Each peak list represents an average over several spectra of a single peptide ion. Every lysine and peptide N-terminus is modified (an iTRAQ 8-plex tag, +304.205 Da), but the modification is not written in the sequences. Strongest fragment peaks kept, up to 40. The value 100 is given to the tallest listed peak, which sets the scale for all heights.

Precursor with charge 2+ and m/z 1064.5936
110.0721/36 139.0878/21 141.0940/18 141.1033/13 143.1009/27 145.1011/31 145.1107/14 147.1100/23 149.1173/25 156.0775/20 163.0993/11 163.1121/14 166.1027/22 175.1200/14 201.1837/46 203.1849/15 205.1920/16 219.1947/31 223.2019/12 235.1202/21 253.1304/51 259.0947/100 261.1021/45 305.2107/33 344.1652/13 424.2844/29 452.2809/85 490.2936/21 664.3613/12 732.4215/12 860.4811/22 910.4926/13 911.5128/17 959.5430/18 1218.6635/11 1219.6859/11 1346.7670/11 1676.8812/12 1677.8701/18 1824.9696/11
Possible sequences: {"FPDFVHAVKPEPH": 0.99}
Modifications: only the fixed ones
Share of listed intensity explained: 38%
Bonds covered: 6 of 12
From protein: Catalase HPII (katE, P21179)
Matched peaks:
ion	m/z
y1	156.0775
y2	253.1304
y5	911.5128
y8	1218.6635
y12	1676.8812
b1	452.2809
b3	664.3613
b5	910.4926
y2-H2O	235.1202
a1	424.2844
Imm-H	110.0721
whole tag	305.2107
y8 M+1	1219.6859
y12 M+1	1677.8701

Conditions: In terms of species, the sample is from Escherichia coli. Acquired with HCD fragmentation.